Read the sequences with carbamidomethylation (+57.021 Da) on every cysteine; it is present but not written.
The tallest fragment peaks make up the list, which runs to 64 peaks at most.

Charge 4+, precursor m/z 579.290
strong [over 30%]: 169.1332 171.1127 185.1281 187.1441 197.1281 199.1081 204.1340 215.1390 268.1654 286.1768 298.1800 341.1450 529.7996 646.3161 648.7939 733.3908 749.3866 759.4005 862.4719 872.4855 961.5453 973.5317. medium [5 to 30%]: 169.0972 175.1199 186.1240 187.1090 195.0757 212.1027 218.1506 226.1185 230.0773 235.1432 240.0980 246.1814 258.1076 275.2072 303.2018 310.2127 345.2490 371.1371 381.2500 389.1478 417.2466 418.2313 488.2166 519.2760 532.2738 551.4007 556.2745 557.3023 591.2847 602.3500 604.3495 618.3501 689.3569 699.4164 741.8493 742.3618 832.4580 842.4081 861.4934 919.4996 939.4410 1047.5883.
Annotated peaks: 199.1081 (b2-17); 246.1814 (y2); 345.2490 (y3); 591.2847 (b11^2); 604.3495 (y5); 648.7939 (b12^2); 733.3908 (y6); 741.8493 (b14^2); 832.4580 (y7); 842.4081 (b7); 919.4996 (y8)
Call: KSGYYDKNPGADVSVEQMVVK (0.90)
PTMs: none | Formula: C101H160N26O34S | Matched intensity: 17% | Measured neutral mass: 2313.131 Da

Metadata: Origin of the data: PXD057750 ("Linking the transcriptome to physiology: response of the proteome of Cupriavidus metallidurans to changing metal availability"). Sample from Cupriavidus metallidurans CH34. Recorded for this sample: medium: Tris-buffered mineral salt medium with sodium gluconate. Protease for the digest: trypsin. Acquired on Orbitrap Exploris 480 with HCD.